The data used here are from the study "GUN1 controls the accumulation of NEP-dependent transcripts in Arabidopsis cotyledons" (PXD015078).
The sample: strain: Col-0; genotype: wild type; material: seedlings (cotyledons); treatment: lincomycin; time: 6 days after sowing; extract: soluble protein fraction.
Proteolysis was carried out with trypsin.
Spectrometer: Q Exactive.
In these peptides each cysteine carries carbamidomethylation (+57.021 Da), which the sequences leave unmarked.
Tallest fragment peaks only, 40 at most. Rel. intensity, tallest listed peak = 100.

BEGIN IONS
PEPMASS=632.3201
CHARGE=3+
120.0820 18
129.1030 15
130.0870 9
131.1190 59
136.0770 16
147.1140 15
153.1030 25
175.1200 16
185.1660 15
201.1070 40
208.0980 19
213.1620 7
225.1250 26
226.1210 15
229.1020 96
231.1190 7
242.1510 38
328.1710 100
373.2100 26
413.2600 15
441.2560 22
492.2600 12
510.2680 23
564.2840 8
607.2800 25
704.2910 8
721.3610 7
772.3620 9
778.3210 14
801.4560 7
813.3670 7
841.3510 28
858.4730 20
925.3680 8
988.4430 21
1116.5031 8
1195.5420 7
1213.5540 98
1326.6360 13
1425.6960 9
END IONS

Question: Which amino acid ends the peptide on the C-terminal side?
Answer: K, that is, lysine.

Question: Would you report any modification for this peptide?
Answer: None.

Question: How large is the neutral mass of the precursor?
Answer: Computed: 1893.938 Da. Method: (m/z − 1.00728) × 3.

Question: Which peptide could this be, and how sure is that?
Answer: LQPMVLPQSEFDHPEK
Estimated probability: 99%
Other contenders: none

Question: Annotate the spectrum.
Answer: y1 (147.11) | y3 (373.21) | y4 (510.27) | y6 (772.36) | y8 (988.44) | y9 (1116.50) | y10 (1213.55) | y10++ (607.28) | y11 (1326.64) | y12 (1425.70) | b2 (242.15) | y1-H2O (129.10) | y1-NH3 (130.09) | y4-H2O (492.26) | y10-H2O (1195.54) | b2-NH3 (225.13) | internal PMV (328.17) | internal PMVL (441.26) | internal PQSEFD (704.29) | imm F (120.08)

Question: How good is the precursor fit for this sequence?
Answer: Expected m/z 632.3171; deviation +4.7 ppm.